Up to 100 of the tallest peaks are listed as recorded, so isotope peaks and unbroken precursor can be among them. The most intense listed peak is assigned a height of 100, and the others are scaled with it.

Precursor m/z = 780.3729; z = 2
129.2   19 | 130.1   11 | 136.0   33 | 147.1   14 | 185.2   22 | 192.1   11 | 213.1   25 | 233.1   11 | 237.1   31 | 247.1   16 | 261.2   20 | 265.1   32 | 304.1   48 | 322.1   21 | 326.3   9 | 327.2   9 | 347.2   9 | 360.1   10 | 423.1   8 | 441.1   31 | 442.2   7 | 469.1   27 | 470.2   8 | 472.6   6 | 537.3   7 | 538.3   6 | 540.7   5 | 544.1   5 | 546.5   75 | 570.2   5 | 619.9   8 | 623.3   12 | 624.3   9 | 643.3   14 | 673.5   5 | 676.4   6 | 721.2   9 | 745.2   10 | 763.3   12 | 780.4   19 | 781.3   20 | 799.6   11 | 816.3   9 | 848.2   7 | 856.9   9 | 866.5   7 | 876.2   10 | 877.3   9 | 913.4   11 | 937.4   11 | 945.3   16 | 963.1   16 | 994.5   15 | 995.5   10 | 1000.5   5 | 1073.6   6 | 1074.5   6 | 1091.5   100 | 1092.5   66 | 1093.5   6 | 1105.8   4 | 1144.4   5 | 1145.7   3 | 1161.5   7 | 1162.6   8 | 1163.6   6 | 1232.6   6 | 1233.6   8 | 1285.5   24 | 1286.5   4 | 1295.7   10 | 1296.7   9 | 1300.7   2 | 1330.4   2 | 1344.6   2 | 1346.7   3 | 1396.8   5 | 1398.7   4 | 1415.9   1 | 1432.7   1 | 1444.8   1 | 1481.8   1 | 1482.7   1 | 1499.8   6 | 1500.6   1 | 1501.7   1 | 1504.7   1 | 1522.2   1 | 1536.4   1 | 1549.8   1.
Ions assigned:
- y1, 147.1
- y3, 347.2
- y7, 866.5
- y9, 994.5
- y10, 1091.5
- y10 2+, 546.5
- y11 2+, 619.9
- y12, 1295.7
- b2, 265.1
- b3, 322.1
- b4, 469.1
- y1-H2O, 129.2
- y10-H2O, 1073.6
- y10-H2O 2+, 537.3
- b2-H2O, 247.1
- b3-H2O, 304.1
- a2, 237.1
- a4, 441.1
- b6 or y5, 623.3
- y8 or b9, 937.4
- b4 M+1, 470.2
- y9 M+1, 995.5
- y10 M+1, 1092.5
- y12 M+1, 1296.7
Peptide: YTGFPGAQDYLAEK
Est. probability: 99%
Modifications: none | Formula: C72H102N16O23 | Calculated monoisotopic mass: 1558.7304 Da | Precursor error: +0.6 ppm | Intensity explained: 53% | Cleavages seen: 7 of 13

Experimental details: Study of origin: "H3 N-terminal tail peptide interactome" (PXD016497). This sample is of Xenopus laevis origin. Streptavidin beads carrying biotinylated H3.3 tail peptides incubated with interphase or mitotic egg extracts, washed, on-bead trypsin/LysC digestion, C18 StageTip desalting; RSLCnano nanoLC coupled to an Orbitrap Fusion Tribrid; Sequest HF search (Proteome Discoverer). Sample conditions: material: egg extract; extract: biotinylated H3.3 N-terminal tail peptide pull-down, streptavidin beads. For digestion, trypsin was used. Spectra were acquired by HCD fragmentation. Fragment masses are of low resolution, good to about 0.5 m/z.